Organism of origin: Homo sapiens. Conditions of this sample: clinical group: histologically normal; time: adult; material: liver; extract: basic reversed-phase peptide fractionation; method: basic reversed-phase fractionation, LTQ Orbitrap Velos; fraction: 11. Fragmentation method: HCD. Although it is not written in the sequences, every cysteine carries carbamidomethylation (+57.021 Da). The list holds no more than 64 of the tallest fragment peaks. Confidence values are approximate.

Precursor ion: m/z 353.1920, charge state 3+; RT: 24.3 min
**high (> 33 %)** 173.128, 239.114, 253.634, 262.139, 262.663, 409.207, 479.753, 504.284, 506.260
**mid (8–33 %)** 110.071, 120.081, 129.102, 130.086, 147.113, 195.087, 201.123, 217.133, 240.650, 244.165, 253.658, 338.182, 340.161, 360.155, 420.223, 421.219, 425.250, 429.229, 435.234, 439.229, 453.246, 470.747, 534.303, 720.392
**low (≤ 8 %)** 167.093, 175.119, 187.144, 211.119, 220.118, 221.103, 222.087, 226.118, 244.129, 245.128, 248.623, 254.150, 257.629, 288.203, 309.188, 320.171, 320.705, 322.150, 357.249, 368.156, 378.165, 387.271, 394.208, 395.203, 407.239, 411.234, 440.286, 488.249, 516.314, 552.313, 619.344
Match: VTHTLPFDK (very strong)
PTMs: none
Formula: C49H76N12O14
Calculated monoisotopic mass: 1056.5604 Da
Mass error: -5.9 ppm
Intensity explained: 73%
Backbone bonds with an ion: 8 of 8
Protein match: All-trans-retinol dehydrogenase [NAD(+)] ADH4 (ADH4, P08319)
Location: 352-360
Organism: Homo sapiens
Precursor neutral mass: 1056.554 Da
Assigned peaks:
* 110.071 = H immonium
* 120.081 = F immonium
* 129.102 = y(1)-H2O+
* 130.086 = y(1)-NH3+
* 147.113 = y(1)+
* 173.128 = a(2)+
* 201.123 = b(2)+
* 211.119 = int TH-CO
* 217.133 = int PF-CO
* 220.118 = b(4)++
* 221.103 = int TH-H2O
* 239.114 = int TH
* 244.129 = y(2)-H2O+
* 245.128 = int PF
* 253.634 = y(4)++
* 262.139 = y(2)+
* 320.171 = b(3)-H2O+
* 322.150 = int THT-H2O
* 338.182 = b(3)+
* 340.161 = int THT
* 360.155 = int PFD
* 409.207 = y(3)+
* 411.234 = a(4)+
* 420.223 = y(7)-H2O++
* 421.219 = b(4)-H2O+
* 429.229 = y(7)++
* 439.229 = b(4)+
* 453.246 = int THTL
* 470.747 = y(8)-H2O++
* 479.753 = y(8)++
* 488.249 = y(4)-H2O+
* 506.260 = y(4)+
* 534.303 = b(5)-H2O+
* 552.313 = b(5)+
* 619.344 = y(5)+
* 720.392 = y(6)+